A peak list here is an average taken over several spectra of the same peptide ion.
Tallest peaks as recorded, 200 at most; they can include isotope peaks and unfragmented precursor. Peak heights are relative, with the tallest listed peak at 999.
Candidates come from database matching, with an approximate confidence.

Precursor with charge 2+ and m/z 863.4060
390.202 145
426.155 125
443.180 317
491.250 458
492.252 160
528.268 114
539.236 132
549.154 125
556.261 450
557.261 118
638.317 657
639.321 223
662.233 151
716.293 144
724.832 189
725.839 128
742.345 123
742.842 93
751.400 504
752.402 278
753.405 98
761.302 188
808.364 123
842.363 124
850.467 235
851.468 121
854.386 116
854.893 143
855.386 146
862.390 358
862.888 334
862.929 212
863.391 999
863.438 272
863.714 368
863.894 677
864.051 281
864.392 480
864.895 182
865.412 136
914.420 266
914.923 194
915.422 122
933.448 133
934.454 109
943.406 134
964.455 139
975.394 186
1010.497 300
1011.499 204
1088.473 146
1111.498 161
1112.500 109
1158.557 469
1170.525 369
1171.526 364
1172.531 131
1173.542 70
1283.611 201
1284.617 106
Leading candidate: GNAAELC(cam)C(cam)VLFTNTR
Est. probability: 99%
Modified residues: carbamidomethylation on C7 and carbamidomethylation on C8 | Elemental formula: C71H116N22O24S2 | Monoisotopic mass: 1724.7974 Da | Matched intensity: 66% | Order not shown by the fragments: G1-A3, A4-E5, N13-R15
Marked peaks:
m/z 863.391: prec++
m/z 863.894: prec++ M+1
m/z 638.317: y5
m/z 751.400: y6
m/z 864.392: prec++ M+2
m/z 491.250: y4
m/z 556.261: b6
m/z 1170.525: y9
m/z 1171.526: y9 M+1
m/z 443.180: b5
m/z 1010.497: y8
m/z 752.402: y6 M+1
m/z 850.467: y7
m/z 639.321: y5 M+1
m/z 1011.499: y8 M+1
m/z 1283.611: y10
m/z 975.394: b9
m/z 864.895: prec++ M+3
m/z 492.252: y4 M+1
m/z 1088.473: b10
m/z 855.386: prec-H2O++ M+2
m/z 390.202: y3
m/z 716.293: b7
m/z 854.893: prec-H2O++ M+1
m/z 539.236: b6-NH3
m/z 1172.531: y9 M+2
m/z 426.155: b5-NH3
m/z 742.345: y12++
m/z 851.468: y7 M+1
m/z 557.261: b6 M+1
m/z 854.386: prec-H2O++
m/z 528.268: a6
m/z 1284.617: y10 M+1
m/z 753.405: y6 M+2
m/z 742.842: y12++ M+1
m/z 1173.542: y9 M+3

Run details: Sample organism: Zea mays. The spectra were recorded with CID fragmentation.